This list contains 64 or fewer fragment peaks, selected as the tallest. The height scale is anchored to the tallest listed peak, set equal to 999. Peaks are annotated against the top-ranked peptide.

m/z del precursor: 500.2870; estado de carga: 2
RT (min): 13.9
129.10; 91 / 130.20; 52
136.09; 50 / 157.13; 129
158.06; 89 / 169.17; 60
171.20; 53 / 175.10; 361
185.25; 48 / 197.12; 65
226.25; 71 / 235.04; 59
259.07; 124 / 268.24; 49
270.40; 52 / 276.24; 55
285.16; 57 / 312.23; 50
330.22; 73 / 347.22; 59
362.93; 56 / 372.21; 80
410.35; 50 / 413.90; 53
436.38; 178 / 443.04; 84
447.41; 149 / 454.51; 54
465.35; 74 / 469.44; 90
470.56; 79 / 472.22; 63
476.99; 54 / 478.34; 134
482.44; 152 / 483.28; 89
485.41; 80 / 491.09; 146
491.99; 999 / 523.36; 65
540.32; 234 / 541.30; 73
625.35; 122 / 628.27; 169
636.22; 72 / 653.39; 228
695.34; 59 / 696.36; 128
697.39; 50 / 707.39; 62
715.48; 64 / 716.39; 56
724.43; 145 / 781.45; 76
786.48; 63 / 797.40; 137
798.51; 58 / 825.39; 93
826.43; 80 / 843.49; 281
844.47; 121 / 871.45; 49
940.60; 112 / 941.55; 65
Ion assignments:
ion	m/z
a1	129.10
y1-H2O	157.13
y1	175.10
b2-NH3	197.12
y2-NH3	259.07
b3-NH3	268.24
y2	276.24
b3	285.16
y3-NH3	330.22
y3	347.22
b4	372.21
b6-NH3	523.36
b6	540.32
b6 13C	541.30
a7	625.35
y6	628.27
b7	653.39
b8-NH3	707.39
y7	715.48
b8	724.43
y8	786.48
b9	825.39
y9	843.49
y9 13C	844.47
Top candidate: RGASPALATR, confident
Chemical formula: C41H74N16O13 | Theoretical neutral mass: 998.5621 Da | Error: -2.7 ppm | Bonds covered: 8 of 9 | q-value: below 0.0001 | Organism: Homo sapiens | Neutral mass: 998.559 Da | Stretches of unproven order: P5-A6

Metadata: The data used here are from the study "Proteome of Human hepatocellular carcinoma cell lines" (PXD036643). The sample was sourced from Homo sapiens. Proteomic profiling of nine commonly used hepatocellular carcinoma cell lines, with each cell line's digest fractionated by high-pH reversed-phase chromatography into six fractions and analysed by data-dependent LC-MS/MS. The aim is a proteome overview of the cell lines and a spectral library for DIA quantification. The runs here are the six fractions of one replicate of the HCCLM3 cell line. The protease here was trypsin. Precursors were fragmented using HCD; instrument: Q Exactive HF. The fragment scans are low resolution (about ±0.5 m/z).